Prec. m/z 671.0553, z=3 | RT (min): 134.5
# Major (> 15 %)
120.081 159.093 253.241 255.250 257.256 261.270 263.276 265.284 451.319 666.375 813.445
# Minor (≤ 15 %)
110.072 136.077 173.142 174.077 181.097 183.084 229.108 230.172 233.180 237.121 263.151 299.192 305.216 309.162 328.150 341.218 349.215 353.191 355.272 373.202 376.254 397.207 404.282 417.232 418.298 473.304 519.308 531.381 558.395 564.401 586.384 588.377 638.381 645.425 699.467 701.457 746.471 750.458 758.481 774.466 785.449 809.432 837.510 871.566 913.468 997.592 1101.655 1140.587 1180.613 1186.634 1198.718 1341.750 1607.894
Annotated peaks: Imm-F (120.081), b(4) (813.445), b(3) (666.375), y(1) (451.319), Imm-H (110.072), y(2) (588.377), b(2) (519.308), y(4) (758.481), a(4) (785.449), a(3) (638.381), cleaved tag (305.216), y(3) (701.457), b(1) (404.282), y(8) (1198.718), y(5) (871.566), y(7) (1101.655), b(7) (1140.587), internal PTE (328.150)
Candidates:
1. (tmtpro)-VDFFPTEIGLHK(tmtpro), probability 99%
PTMs: a TMTpro tag on the N-terminus and a TMTpro tag on K12 | Molecular formula: C83[13C]14H149N17[15N]4O24 | Calculated mass: 2010.1435 Da | Precursor mass error: +0.3 ppm | Intensity explained: 22% | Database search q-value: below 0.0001 | Taxon: Cricetulus griseus | Observed mass: 2010.144 Da | Stretches of unproven order: T6-E7

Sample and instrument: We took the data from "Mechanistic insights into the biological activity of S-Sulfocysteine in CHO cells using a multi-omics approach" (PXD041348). Sample: Cricetulus griseus. The sample: run type: fraction series; strain: CHO-K1 GS; material: cells; extract: tryptic peptides, high pH reversed-phase fraction; fraction: fraction 4. The protein sample was treated with trypsin for digestion. The mass spectrometer was timsTOF Pro.